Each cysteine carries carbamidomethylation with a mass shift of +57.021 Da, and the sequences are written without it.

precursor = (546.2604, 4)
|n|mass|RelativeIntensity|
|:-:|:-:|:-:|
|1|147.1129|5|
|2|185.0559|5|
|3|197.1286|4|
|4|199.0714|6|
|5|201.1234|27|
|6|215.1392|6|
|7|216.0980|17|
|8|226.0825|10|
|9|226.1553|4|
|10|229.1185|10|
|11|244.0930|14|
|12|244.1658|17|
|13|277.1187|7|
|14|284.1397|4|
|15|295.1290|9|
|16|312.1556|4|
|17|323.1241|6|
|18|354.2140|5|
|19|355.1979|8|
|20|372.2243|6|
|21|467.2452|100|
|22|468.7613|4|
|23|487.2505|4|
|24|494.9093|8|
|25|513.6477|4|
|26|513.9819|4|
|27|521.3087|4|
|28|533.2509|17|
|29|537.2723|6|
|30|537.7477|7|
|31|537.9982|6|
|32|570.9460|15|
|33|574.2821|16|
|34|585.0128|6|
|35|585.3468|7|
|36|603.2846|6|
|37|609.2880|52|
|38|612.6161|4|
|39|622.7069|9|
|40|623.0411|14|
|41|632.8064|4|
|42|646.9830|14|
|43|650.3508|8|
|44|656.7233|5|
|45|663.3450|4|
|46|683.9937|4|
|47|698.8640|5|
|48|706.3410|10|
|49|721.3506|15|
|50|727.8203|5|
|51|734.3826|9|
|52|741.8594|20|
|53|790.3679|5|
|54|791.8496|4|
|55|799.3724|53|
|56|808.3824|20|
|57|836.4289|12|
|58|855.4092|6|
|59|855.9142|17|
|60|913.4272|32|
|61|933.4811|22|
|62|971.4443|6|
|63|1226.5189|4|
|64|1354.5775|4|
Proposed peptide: NEIDIDAFRHYSFSDQPK
Estimated confidence: confident, 99%
Mods: none
Formula: C97H140N26O32
From protein: Rho GTPase-activating protein SYDE2 (SYDE2, Q5VT97)
Residues: 656-673
Ions assigned: 147.1129 -> y1, 244.1658 -> y2, 372.2243 -> y3, 487.2505 -> y4, 574.2821 -> y5, 721.3506 -> y6, 808.3824 -> y7, 971.4443 -> y8, 632.8064 -> y10++, 706.3410 -> y11++, 741.8594 -> y12++, 494.9093 -> y12+++, 799.3724 -> y13++, 533.2509 -> y13+++, 855.9142 -> y14++, 570.9460 -> y14+++, 913.4272 -> y15++, 609.2880 -> y15+++, 646.9830 -> y16+++, 244.0930 -> b2, 226.1553 -> y2-H2O, 354.2140 -> y3-H2O, 355.1979 -> y3-NH3, 790.3679 -> y7-H2O, 226.0825 -> b2-H2O, 216.0980 -> a2, 201.1234 -> internal ID-CO, 229.1185 -> internal ID

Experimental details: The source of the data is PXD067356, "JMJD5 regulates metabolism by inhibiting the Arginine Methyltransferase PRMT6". The study covers Homo sapiens and Mus musculus. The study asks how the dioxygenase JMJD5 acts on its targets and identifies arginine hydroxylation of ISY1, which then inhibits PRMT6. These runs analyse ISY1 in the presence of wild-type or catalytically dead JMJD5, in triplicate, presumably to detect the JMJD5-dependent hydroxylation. The sample: genotype: JMJD5 wild type. The protease here was trypsin. Instrument = Orbitrap Fusion Lumos; fragmentation = HCD.